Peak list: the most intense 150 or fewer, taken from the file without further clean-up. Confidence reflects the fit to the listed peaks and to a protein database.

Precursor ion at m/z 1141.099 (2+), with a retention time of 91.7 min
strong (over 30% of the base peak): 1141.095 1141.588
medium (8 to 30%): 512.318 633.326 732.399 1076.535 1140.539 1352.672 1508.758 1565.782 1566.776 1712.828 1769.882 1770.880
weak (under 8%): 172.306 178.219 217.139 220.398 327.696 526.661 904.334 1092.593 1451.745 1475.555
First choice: KAAQLGFGGVYIQTDVGGSGLSR
Estimated confidence: strong
Alternative assignments: none found
Mods: none
Chemical formula: C100H161N29O32
Intensity explained: 81%
Bond coverage: 10 of 22
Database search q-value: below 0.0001
Organism: Homo sapiens
Measured neutral mass: 2280.183 Da
Residues whose order the peaks leave open: K1-L5, Q13-D15, G17-R23
Labelled peaks:
ion	m/z
b5	512.32
y7	633.33
y8	732.40
y11	1076.54
b11	1092.59
precursor++	1141.10
precursor++ isotope	1141.59
y13	1352.67
y14	1451.75
y15	1508.76
y16	1565.78
y16 isotope	1566.78
y17	1712.83
y18	1769.88
y18 isotope	1770.88

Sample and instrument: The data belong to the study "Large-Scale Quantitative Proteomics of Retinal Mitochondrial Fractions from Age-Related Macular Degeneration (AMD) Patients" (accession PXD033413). The biological material was derived from Homo sapiens. Conditions of this sample: material: retinal pigment epithelium, organelle-enriched fraction; clinical group: no AMD (Minnesota Grading System stage 1). The protein sample was treated with trypsin for digestion. The instrument in this experiment was Orbitrap Fusion Lumos.